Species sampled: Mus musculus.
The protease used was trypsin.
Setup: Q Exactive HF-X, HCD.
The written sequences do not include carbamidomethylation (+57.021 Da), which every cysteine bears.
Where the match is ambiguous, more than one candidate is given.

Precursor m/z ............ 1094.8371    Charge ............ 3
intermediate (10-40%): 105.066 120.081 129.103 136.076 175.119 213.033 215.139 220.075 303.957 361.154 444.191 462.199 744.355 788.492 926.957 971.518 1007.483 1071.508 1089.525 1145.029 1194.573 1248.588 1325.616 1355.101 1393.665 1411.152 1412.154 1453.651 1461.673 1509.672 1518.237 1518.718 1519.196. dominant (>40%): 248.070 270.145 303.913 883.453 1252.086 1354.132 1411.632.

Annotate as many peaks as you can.
248.070 is b2; 883.453 is y14^2+; 1252.086 is y20^2+; 1354.132 is y22^2+; 361.154 is b3; 1145.029 is y18^2+; 1461.673 is y24^2+; 1411.152 is y23^2+; 1194.573 is y19^2+; 136.076 is Imm-Y; 1325.616 is y21^2+; 120.081 is Imm-F; 444.191 is b4-H2O; 215.139 is internal-LT; 926.957 is y15^2+; 220.075 is a2; 175.119 is y1; 462.199 is b4; 1071.508 is y17^2+; 1518.237 is y25^2+; 744.355 is y5

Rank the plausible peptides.
SCLTNGFDVFECSPPKTENELLQMFYR
Est. probability: 99%

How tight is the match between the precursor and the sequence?
With a calculated m/z of 1094.8350, the error comes to +1.9 ppm.

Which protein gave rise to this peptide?
Coronin-2A (Coro2a, Q8C0P5), residues 462 to 488.